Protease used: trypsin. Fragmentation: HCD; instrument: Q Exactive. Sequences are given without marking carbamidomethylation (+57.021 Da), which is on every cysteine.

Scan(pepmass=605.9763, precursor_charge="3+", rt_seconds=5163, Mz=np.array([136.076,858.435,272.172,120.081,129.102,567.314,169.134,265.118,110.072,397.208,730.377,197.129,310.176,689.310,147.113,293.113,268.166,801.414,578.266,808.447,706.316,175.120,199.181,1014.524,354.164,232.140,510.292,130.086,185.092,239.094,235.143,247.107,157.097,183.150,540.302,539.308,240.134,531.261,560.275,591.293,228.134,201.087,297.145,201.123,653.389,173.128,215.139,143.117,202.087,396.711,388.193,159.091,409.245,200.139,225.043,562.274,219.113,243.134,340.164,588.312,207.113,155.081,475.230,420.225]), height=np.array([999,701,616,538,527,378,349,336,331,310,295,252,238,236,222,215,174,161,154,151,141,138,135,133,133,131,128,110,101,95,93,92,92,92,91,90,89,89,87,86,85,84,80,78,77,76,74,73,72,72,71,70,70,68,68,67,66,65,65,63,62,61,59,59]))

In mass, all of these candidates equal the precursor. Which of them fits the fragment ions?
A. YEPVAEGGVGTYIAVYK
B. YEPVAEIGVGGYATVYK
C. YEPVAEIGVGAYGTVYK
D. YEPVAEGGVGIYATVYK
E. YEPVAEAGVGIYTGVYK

C fits best. Per candidate, the matched b and y ions number 6 for A, 10 for B, 12 for C, 7 for D and 8 for E.

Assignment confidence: 0.99
Peak assignments:
ion	m/z
imm. Y	136.076
y8	858.435
y1-H2O	129.102
y5	567.314
a2	265.118
internal-EPVA	397.208
y6	730.377
y2	310.176
b6	689.310
y1	147.113
b2	293.113
internal-PVA	268.166
y7	801.414
y10	1014.524
y4	510.292
y1-NH3	130.086
b5	560.275
internal-VGA	228.134
y3	409.245